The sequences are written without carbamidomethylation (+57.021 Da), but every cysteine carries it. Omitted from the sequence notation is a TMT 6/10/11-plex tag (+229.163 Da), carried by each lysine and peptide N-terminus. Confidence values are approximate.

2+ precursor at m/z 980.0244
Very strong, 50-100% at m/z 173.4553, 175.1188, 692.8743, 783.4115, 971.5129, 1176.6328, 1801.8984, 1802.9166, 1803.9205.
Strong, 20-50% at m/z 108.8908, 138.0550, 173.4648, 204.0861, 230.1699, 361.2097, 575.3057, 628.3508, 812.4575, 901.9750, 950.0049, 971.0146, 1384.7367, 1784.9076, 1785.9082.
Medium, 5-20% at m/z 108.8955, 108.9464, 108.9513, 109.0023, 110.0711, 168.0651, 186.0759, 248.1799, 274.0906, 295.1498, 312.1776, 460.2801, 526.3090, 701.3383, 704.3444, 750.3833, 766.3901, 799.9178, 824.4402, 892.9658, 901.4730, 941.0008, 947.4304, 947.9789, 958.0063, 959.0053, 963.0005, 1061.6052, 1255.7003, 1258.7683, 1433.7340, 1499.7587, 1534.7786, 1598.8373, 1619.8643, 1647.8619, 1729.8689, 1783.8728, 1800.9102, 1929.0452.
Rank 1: MVDEKDQETLHR (prob. 99%)
PTMs: only the fixed ones
Elemental formula: C77[13C]8H141N21[15N]2O27S
Matched intensity: 55%
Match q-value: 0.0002
Protein: Dynein axonemal heavy chain 17 (DNAH17, Q9UFH2)
Order not fixed by the main ion series: Q7-E8
Peaks accounted for: 110.0711 is imm. H, 175.1188 is y1, 230.1699 is intact tag, 295.1498 is y2-NH3, 312.1776 is y2, 361.2097 is b1, 460.2801 is b2, 526.3090 is y4, 575.3057 is b3, 628.3508 is y8^2, 692.8743 is y9^2, 704.3444 is b4, 750.3833 is y10^2, 766.3901 is y6-NH3, 783.4115 is y6, 799.9178 is y11^2, 824.4402 is b10^2, 892.9658 is b11^2, 971.0146 is precursor-H2O^2, 971.5129 is precursor-NH3^2, 1061.6052 is b5, 1176.6328 is b6, 1255.7003 is y8, 1384.7367 is y9, 1433.7340 is b8, 1499.7587 is y10, 1534.7786 is b9, 1598.8373 is y11, 1619.8643 is a10, 1647.8619 is b10, 1784.9076 is b11, 1785.9082 is b11 isotope

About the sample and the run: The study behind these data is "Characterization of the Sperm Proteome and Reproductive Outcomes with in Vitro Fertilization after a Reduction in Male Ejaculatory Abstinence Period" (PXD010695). Organism of origin: Homo sapiens. The sample: material: sperm from semen; clinical group: normal. The sample was digested using trypsin. Instrument: Orbitrap Fusion; fragmentation: HCD.